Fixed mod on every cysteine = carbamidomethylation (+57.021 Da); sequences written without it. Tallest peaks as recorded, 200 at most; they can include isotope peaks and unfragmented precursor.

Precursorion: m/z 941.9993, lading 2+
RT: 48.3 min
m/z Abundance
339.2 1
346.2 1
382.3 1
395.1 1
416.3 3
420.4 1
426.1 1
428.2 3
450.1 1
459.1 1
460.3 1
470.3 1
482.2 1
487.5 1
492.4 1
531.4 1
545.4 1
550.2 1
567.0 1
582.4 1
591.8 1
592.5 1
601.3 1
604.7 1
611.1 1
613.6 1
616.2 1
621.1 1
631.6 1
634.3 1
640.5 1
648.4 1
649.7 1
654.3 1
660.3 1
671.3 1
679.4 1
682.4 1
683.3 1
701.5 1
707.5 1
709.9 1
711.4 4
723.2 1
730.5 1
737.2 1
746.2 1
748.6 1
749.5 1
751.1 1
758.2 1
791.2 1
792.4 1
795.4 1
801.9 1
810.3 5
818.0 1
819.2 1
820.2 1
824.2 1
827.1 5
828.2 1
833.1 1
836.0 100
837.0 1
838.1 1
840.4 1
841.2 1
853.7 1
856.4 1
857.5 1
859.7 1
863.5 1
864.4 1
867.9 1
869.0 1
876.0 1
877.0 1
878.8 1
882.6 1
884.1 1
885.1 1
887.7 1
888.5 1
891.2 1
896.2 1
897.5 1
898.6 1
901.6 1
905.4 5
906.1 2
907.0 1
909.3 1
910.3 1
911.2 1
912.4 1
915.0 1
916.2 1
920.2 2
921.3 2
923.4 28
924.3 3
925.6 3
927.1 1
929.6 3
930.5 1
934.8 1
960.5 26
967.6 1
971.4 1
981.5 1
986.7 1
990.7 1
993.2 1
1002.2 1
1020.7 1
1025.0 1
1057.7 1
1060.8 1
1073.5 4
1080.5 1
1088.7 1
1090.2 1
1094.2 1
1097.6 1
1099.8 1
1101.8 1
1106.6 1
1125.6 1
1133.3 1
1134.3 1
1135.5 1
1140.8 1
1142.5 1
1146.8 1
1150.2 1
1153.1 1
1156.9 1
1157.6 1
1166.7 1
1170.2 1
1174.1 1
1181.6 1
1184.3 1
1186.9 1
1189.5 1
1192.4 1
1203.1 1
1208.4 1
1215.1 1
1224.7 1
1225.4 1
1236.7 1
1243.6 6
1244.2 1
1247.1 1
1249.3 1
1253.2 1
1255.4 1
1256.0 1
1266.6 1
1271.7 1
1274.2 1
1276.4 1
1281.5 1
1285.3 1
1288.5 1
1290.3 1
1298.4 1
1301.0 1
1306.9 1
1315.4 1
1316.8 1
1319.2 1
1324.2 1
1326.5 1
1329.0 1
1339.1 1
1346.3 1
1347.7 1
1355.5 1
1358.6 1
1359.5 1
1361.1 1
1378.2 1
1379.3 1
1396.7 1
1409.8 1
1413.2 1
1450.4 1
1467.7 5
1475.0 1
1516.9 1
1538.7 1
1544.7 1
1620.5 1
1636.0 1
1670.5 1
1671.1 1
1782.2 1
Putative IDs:
* LVPGSADGLIPDNFAPATK | almost certain
Modifications: none | Elemental formula: C85H135N21O27 | Calculated mass: 1881.9836 Da | Mass error: +0.2 ppm | Cleavages seen: 5 of 18 | Neutral mass: 1881.984 Da | Residues the ladder does not order: L1-V2, P3-D7, G8-L9, P11-A15, P16-K19
Peaks accounted for: 416.3 y4; 960.5 y9; 1073.5 y10; 1243.6 y12; 836.0 y17++; 810.3 b9; 923.4 b10; 1467.7 b15; 827.1 y17-H2O++; 905.4 b10-H2O; 924.3 b10 M+1

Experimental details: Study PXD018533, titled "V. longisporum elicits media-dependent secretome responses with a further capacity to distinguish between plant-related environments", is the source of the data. Origin (species): Verticillium longisporum. The sample: strain: Vl43; material: culture supernatant (exoproteome); medium: simulated xylem medium; time: 4 days in test medium after 4 days pre-culture. Digest: trypsin. Fragmentation by CID; spectra measured on LTQ Orbitrap Velos. Fragment tolerance: 0.5 m/z.